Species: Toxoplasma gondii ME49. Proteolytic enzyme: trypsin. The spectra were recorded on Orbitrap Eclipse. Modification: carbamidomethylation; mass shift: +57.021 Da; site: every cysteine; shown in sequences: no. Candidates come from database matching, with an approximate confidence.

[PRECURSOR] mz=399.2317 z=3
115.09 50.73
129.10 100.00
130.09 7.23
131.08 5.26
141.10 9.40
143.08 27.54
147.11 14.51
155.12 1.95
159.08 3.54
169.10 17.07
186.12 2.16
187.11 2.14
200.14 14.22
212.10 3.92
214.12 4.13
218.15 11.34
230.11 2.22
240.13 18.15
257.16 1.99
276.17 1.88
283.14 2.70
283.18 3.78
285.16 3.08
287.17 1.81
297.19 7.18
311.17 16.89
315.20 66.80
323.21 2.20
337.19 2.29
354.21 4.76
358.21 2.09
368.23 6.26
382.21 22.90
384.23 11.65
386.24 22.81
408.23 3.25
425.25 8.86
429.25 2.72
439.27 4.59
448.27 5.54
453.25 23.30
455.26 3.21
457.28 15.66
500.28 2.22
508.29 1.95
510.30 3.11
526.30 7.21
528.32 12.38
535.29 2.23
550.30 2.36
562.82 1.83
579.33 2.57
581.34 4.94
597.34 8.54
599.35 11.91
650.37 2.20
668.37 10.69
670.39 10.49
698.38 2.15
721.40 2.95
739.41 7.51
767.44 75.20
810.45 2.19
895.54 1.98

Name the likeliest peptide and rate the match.
AASAKPAAAAAPAK (confidence 0.99)

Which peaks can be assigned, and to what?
{"a2": 115.09, "y1-H2O": 129.10, "y1-NH3": 130.09, "internal AS-CO": 131.08, "internal PA-CO": 141.10, "b2": 143.08, "y1": 147.11, "internal AS": 159.08, "internal PA": 169.10, "y2-H2O": 200.14, "b3-H2O": 212.10, "internal AAA": 214.12, "y2": 218.15, "b3": 230.11, "internal PAA": 240.13, "b4-H2O": 283.14, "internal AAAA": 285.16, "internal SAK": 287.17, "y3-H2O": 297.19, "internal PAAA": 311.17, "y3": 315.20, "internal ASAK": 358.21, "y4-H2O": 368.23, "internal PAAAA": 382.21, "y9^2+": 384.23, "y4": 386.24, "b5": 429.25, "y10^2+": 448.27, "internal PAAAAA": 453.25, "y5": 457.28, "b6-H2O": 508.29, "b6": 526.30, "y6": 528.32, "y13^2+": 562.82, "b7-H2O": 579.33, "b7": 597.34, "y7": 599.35, "b8-H2O": 650.37, "b8": 668.37, "y8": 670.39, "b9-H2O": 721.40, "b9": 739.41, "y9": 767.44, "b10": 810.45, "y10": 895.54}

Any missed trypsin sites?
There are none.

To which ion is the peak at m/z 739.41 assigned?
m/z 739.41 is b9: the first 9 residues (AASAKPAAA), charge 1+.

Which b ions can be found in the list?
b2, b3, b5, b6, b7, b8, b9 and b10.

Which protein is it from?
Histone H1 (TGME49_315570, A0A125YI75), residues 41 to 54.